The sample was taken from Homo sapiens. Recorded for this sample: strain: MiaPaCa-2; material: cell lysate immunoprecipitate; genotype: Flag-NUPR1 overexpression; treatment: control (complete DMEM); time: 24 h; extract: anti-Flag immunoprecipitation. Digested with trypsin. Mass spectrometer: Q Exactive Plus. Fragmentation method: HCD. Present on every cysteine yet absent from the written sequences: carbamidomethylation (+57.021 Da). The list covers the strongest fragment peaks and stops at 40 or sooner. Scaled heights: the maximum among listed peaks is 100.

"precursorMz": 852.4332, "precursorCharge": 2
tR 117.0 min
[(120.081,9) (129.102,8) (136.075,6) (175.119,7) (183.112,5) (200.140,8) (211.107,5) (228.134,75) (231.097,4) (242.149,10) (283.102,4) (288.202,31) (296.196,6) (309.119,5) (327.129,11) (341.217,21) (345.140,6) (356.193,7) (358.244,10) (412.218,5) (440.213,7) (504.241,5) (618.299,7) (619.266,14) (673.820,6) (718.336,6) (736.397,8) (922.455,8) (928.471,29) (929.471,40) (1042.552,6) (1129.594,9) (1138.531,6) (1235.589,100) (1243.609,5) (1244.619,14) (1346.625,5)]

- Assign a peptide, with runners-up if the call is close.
  LNIQPSEADYAVDIR
Estimated probability: 99%

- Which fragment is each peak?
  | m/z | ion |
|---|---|
| 1235.589 | y11 |
| 228.134 | b2 |
| 288.202 | y2 |
| 341.217 | b3 |
| 242.149 | int IQ |
| 200.140 | a2 |
| 736.397 | y6 |
| 922.455 | y8 |
| 618.299 | y11 2+ |
| 175.119 | y1 |
| 356.193 | int NIQ |
| 1138.531 | y10 |
| 136.075 | imm Y |
| 1346.625 | y12-NH3 |
| 211.107 | b2-NH3 |

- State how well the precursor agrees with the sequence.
  Against the calculated m/z of 852.4336, the error is -0.4 ppm.